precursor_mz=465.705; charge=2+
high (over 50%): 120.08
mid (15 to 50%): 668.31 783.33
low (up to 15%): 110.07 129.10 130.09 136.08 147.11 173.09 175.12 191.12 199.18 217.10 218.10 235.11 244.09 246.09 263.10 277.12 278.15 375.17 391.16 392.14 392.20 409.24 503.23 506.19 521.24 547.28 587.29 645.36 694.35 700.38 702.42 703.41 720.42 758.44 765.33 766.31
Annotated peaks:
147.11 y1
278.15 y2
392.20 y3
521.24 y4
668.31 y5
783.33 y6
263.10 b2
129.10 y1-H2O
130.09 y1-NH3
375.17 y3-NH3
503.23 y4-H2O
765.33 y6-H2O
766.31 y6-NH3
235.11 a2
218.10 int(NM-CO)
244.09 int(EN)
246.09 int(NM)
277.12 int(FE)
392.14 int(DFE)
506.19 int(DFEN)
120.08 immonium F
What it could be:
#1 FDFENMK (99%)
Monoisotopic mass: 929.3953 Da
Explained intensity: 80%
Specificity: one end was not made by the enzyme
Residues whose order the peaks leave open: none

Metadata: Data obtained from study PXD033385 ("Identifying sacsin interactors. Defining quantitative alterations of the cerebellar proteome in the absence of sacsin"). Species listed for the study: Homo sapiens and Mus musculus. The sample: strain: C57BL/6; material: cerebellum; genotype: wild type; extract: whole tissue lysate (8 M urea); method: Orbitrap Exploris 480. Protease: trypsin. Fragmentation type: HCD.